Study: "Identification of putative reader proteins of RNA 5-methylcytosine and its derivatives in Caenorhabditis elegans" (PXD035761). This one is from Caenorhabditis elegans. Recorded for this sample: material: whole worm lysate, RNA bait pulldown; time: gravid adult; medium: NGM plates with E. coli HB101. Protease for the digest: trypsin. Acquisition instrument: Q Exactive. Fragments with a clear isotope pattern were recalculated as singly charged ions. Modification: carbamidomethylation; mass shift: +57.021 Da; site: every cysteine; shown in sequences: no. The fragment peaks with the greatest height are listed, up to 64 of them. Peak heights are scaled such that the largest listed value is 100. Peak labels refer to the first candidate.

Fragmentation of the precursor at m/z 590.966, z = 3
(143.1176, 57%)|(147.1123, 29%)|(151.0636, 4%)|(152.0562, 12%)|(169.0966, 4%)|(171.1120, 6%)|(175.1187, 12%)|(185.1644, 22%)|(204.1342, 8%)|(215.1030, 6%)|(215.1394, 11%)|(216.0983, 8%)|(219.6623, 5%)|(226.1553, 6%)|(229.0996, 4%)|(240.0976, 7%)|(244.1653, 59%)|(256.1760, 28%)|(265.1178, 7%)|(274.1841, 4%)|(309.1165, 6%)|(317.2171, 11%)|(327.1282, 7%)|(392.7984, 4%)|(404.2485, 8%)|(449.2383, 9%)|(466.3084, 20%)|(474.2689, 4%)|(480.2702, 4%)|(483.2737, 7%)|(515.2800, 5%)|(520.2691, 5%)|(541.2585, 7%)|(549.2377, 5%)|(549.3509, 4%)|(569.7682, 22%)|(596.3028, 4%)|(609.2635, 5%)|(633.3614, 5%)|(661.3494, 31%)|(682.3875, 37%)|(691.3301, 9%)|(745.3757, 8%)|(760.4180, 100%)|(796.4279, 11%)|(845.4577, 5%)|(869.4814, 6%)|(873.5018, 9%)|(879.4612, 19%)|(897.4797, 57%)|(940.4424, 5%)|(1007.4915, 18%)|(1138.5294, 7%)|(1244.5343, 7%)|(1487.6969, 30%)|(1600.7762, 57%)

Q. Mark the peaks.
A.
mz,ion
143.1176,a2
147.1123,y1
171.1120,b2
226.1553,y2-18
244.1653,y2
520.2691,y4
569.7682,b10(2+)
633.3614,y5
1007.4915,b9
1138.5294,b10
1487.6969,y12
1600.7762,y13

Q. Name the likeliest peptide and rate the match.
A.
  GIIHRDADEMIEFPK (prob. 0.99)

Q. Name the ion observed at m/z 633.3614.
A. m/z 633.3614 represents y5, namely the last 5 residues (IEFPK), charge 1+.

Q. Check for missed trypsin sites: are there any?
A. Missed after R5; count 1.

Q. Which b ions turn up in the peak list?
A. b2, b9 and b10.